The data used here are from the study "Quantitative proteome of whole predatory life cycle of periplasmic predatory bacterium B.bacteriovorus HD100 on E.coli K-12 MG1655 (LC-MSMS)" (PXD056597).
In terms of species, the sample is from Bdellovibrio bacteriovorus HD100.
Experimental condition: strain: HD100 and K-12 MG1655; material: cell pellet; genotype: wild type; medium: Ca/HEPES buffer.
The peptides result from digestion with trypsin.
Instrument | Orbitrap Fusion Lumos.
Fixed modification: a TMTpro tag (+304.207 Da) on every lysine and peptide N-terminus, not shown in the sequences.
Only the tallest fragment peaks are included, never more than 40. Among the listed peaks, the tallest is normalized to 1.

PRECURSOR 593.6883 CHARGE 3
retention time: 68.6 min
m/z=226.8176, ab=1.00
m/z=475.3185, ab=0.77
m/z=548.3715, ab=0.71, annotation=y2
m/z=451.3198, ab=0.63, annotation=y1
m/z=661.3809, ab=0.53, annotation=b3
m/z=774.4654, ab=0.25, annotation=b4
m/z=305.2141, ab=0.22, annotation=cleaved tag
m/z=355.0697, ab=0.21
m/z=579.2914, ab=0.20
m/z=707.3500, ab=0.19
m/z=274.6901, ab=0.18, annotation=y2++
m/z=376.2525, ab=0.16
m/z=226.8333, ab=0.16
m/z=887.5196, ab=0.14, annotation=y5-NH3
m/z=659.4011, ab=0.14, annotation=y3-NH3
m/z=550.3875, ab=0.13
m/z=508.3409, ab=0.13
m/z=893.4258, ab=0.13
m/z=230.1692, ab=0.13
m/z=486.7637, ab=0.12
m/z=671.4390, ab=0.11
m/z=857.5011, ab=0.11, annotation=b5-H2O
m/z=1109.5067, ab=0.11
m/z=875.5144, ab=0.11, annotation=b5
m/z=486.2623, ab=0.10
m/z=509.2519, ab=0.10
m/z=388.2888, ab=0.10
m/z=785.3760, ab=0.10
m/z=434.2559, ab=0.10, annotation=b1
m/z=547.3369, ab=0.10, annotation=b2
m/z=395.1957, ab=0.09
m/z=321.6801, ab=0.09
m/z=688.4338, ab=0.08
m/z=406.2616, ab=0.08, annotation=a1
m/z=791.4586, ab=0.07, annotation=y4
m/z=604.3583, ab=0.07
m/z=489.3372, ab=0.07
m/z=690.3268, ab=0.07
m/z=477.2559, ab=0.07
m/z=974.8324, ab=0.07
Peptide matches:
1. EINITLDQPK: secure
Modifications: only the fixed ones
Formula: C67[13C]14H137N15[15N]4O24
Calculated monoisotopic mass: 1778.0435 Da
Mass error: -0.2 ppm
Share of listed intensity explained: 42%
Backbone bonds with an ion: 8 of 9
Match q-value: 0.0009